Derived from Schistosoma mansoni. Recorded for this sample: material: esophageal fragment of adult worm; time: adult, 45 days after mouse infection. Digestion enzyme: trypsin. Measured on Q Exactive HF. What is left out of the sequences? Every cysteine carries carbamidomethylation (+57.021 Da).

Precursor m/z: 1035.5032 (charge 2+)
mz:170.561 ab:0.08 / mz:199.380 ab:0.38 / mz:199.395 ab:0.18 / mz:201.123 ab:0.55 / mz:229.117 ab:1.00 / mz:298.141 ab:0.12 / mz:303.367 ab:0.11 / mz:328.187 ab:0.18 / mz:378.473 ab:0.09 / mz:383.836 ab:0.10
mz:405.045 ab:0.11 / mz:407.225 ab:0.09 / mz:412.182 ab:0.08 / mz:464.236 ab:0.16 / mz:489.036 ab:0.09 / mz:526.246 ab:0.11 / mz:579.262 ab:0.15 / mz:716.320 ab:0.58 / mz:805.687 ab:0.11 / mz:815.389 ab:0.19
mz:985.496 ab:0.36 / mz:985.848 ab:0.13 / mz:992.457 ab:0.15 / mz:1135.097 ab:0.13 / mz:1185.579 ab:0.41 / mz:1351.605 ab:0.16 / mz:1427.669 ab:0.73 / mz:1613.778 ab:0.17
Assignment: DLVESVNQAEGIVHDTESK
How sure: firm, 99%
Could also be: none in contention
Elemental formula: C86H140N24O35; Calculated mass: 2068.9913 Da; Matched intensity: 68%; Cleavages seen: 10 of 18; Protein: Putative heat shock protein 70 (Hsp70) (A0A3Q0KK62); Residues: 554-572; Measured neutral mass: 2068.992 Da
Annotated peaks:
mz:170.561 ab:0.08 [?] / mz:199.380 ab:0.38 [?] / mz:199.395 ab:0.18 [?] / mz:201.123 ab:0.55 [a2] / mz:229.117 ab:1.00 [b2] / mz:298.141 ab:0.12 [?] / mz:303.367 ab:0.11 [?] / mz:328.187 ab:0.18 [b3] / mz:378.473 ab:0.09 [?] / mz:383.836 ab:0.10 [?]
mz:405.045 ab:0.11 [?] / mz:407.225 ab:0.09 [?] / mz:412.182 ab:0.08 [?] / mz:464.236 ab:0.16 [y4] / mz:489.036 ab:0.09 [?] / mz:526.246 ab:0.11 [b5-H2O] / mz:579.262 ab:0.15 [y5] / mz:716.320 ab:0.58 [y6] / mz:805.687 ab:0.11 [?] / mz:815.389 ab:0.19 [y7]
mz:985.496 ab:0.36 [y9] / mz:985.848 ab:0.13 [?] / mz:992.457 ab:0.15 [?] / mz:1135.097 ab:0.13 [?] / mz:1185.579 ab:0.41 [y11] / mz:1351.605 ab:0.16 [?] / mz:1427.669 ab:0.73 [y13] / mz:1613.778 ab:0.17 [y15]